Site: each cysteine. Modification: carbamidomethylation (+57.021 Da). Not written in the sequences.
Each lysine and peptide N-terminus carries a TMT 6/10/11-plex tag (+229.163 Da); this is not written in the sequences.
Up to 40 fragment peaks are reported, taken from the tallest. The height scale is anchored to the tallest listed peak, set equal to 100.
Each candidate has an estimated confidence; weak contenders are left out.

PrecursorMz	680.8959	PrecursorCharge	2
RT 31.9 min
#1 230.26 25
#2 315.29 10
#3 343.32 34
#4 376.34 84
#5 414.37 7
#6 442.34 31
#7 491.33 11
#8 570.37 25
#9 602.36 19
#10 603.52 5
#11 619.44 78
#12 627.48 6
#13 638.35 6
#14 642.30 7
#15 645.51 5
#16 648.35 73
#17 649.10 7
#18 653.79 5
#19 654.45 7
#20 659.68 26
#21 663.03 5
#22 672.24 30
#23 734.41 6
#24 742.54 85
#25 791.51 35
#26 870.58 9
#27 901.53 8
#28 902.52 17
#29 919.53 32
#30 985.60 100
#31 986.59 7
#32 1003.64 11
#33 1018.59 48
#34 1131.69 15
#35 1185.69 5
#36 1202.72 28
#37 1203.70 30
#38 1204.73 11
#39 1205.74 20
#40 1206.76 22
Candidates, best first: {"LVQGDQDK": 0.99}
Mass error: +0.6 ppm | Matched intensity: 69% | Cleavages seen: 7 of 7 | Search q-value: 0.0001 | Protein match: Calcium-binding and coiled-coil domain-containing protein 2 (CALCOCO2, Q13137) | Organism: Homo sapiens
Assigned peaks:
376.34	y1
491.33	y2
619.44	y3
734.41	y4
791.51	y5
919.53	y6
1018.59	y7
343.32	b1
442.34	b2
570.37	b3
627.48	b4
742.54	b5
870.58	b6
985.60	b7
602.36	y3-NH3
901.53	y6-H2O
902.52	y6-NH3
315.29	a1
414.37	a2
672.24	precursor-H2O++
603.52	y3-NH3 iso1
986.59	b7 iso1

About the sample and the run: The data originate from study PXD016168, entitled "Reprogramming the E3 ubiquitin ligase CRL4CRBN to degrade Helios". Sample organism: Homo sapiens. Urea lysis, reduction/alkylation, methanol/chloroform precipitation, LysC/trypsin digestion, TMT 11-plex labelling, high-pH reversed-phase fractionation into 24 pooled fractions; nanoLC 190 min gradient on Orbitrap Fusion Lumos. Conditions of this sample: run type: fraction series; strain: Jurkat; material: cells; health: T-cell acute lymphoblastic leukemia cell line; time: 4 hours; tmt channels: vehicle (DMSO) x3, ALV1 1 µM, ALV2 1 µM; fraction: 11. Proteins were cut into peptides with trypsin. The measurements used Orbitrap Fusion Lumos as the mass spectrometer and CID for fragmentation. Fragment tolerance: 0.5 m/z.